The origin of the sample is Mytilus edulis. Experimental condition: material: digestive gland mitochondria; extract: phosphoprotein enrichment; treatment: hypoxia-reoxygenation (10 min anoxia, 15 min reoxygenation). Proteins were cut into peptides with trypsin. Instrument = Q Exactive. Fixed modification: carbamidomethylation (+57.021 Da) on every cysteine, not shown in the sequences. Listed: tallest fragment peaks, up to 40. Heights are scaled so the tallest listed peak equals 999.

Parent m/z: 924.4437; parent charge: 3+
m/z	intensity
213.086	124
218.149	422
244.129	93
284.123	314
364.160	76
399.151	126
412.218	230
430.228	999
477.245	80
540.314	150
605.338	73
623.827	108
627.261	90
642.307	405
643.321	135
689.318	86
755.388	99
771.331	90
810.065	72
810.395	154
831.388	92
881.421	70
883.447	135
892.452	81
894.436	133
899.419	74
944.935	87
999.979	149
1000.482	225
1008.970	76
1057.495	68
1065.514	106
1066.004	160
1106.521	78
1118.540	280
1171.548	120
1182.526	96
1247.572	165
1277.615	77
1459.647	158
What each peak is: int. DP (213.09), y2 (218.15), int. DK (244.13), int. DPA (284.12), int. PEH (364.16), int. DDPA (399.15), y4-18 (412.22), y4 (430.23), int. PEHI (477.25), int. PADKK (540.31), y11^2 (623.83), b6 (627.26), y6 (642.31), int. PEHIPD (689.32), y7 (755.39), int. PEDWDK (771.33), y21^3 (810.07), y21^3+i (810.40), b8 (883.45), y8 (892.45), y16^2 (944.94), b17-18^2 (999.98), y17-17^2 (1000.48), b17^2 (1008.97), b18^2 (1065.51), y10 (1118.54), b20^2 (1171.55)
Leading candidate: IDDPADKKPEDWDKPEHIPDPDAK, probability 90%
Modifications: none | Molecular formula: C122H183N31O43 | Precursor error: +0.2 ppm | Explained intensity: 78% | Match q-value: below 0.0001 | Residues whose order the peaks leave open: I1-D3, P4-D6, P9-D13, P15-E16, P19-D20, P21-D22, A23-K24